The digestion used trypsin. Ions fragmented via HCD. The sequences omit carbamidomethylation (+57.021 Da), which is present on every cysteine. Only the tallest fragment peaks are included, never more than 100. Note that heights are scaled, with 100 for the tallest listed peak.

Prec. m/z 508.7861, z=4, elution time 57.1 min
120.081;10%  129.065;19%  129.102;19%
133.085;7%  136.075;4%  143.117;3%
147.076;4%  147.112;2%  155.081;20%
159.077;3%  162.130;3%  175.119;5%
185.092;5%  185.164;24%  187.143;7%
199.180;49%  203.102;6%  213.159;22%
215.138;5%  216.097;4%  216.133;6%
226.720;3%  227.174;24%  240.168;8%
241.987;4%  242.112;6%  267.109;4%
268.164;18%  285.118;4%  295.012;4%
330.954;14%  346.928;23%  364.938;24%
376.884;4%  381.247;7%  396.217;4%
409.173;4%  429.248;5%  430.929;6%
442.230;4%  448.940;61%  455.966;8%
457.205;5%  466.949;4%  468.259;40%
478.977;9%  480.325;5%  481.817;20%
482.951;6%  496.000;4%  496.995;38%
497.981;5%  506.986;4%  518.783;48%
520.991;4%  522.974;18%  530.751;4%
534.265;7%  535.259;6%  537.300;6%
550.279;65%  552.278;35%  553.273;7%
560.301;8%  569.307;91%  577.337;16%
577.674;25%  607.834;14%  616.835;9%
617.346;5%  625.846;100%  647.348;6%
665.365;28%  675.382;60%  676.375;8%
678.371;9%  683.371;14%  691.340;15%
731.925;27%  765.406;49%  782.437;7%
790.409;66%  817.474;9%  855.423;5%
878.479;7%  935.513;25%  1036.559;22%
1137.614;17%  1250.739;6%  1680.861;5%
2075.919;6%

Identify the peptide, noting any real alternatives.
GASSPGILVLTTGLSKPFMR
Assignment confidence: very high

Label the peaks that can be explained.
625.85 [y11^2]; 569.31 [y10^2]; 550.28 [y4]; 675.38 [y12^2]; 199.18 [internal IL-CO]; 765.41 [y6]; 518.78 [y9^2]; 468.26 [y8^2]; 552.28 [b7-H2O]; 665.37 [b8-H2O]; 731.93 [y13^2]; 935.51 [y8]; 577.67 [y16^3 13C]; 185.16 [internal LV-CO]; 227.17 [internal IL]; 1036.56 [y9]; 213.16 [internal LV]; 155.08 [internal PG]; 129.07 [b2]; 268.16 [internal PGI]; 1137.61 [y10]; 577.34 [y16^3]; 683.37 [b8]; 120.08 [immonium F]; 678.37 [y5]; 560.30 [y10-H2O^2]; 381.25 [internal PGIL]; 782.44 [b9]; 187.14 [internal LT-CO]; 216.13 [internal SK]; 242.11 [internal SPG]; 203.10 [internal TT]; 215.14 [internal LT]; 175.12 [y1]; 185.09 [internal SP]; 457.21 [b6]; 285.12 [b4-H2O]; 216.10 [b3]; 159.08 [internal AS]

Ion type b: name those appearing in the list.
b2, b3, b6, b8 and b9.